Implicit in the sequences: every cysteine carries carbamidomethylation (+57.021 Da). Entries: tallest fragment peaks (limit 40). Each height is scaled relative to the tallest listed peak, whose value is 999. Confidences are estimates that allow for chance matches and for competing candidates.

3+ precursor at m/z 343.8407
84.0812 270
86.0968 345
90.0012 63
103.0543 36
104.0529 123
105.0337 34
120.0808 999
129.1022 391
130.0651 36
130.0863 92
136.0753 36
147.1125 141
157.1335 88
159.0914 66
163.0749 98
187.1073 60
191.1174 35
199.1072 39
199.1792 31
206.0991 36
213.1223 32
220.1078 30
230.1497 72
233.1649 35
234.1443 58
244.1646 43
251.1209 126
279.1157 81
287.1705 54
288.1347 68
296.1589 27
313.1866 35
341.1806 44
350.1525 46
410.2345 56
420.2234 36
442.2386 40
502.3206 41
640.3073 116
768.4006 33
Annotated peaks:
mz,ion
147.1125,y1 +K
279.1157,b2 +MF
350.1525,b3 +A
129.1022,y1-H2O
130.0863,y1-NH3
230.1497,y2-H2O
251.1209,a2
199.1072,internal PT
84.0812,immonium K-NH3
104.0529,immonium M
120.0808,immonium F
Call: MFASFPTTK
How sure: 85%
Other candidates: none of these, 15%
Mods: none; Calculated mass: 1028.5001 Da; Error: +0.2 ppm; Cleavages seen: 3 of 8; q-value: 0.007; Measured neutral mass: 1028.500 Da

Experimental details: The sample was digested using trypsin. The mass spectrometer was Q Exactive Plus.